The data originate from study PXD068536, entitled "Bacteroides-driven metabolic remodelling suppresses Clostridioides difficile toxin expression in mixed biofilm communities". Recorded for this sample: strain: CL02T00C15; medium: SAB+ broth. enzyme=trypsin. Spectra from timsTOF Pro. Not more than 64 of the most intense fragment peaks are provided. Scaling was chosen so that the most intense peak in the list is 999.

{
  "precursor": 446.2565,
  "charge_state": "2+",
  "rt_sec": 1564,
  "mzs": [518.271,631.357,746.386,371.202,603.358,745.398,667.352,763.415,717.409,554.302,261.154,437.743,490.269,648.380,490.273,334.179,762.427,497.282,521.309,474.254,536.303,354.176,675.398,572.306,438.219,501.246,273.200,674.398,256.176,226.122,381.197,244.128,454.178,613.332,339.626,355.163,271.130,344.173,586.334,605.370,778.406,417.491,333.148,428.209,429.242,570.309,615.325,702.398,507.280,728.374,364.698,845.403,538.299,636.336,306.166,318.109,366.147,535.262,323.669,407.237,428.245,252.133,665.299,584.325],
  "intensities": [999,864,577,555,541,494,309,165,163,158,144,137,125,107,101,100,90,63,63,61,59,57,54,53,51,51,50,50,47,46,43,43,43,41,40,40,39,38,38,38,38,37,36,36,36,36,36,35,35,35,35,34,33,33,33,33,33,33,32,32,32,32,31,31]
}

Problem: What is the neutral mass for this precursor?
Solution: 890.498 Da, from (m/z − 1.00728) × 2.

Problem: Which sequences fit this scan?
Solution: RVDFINK
How sure: 0.99

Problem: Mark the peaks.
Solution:
- b4, 518.271
- b5, 631.357
- b3, 371.202
- a5, 603.358
- b6, 745.398
- y2, 261.154
- precursor-NH3++, 437.743
- a4, 490.273
- y4, 521.309
- b3-NH3, 354.176
- b4-NH3, 501.246
- b2, 256.176
- y2-NH3, 244.128
- b6-NH3, 728.374
- y5, 636.336

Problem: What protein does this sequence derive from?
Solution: Peptidyl-prolyl cis-trans isomerase (E1J06_18245, A0AAX2R8H4), residues 260 to 266; the same sequence is also encoded elsewhere (other genes: 3).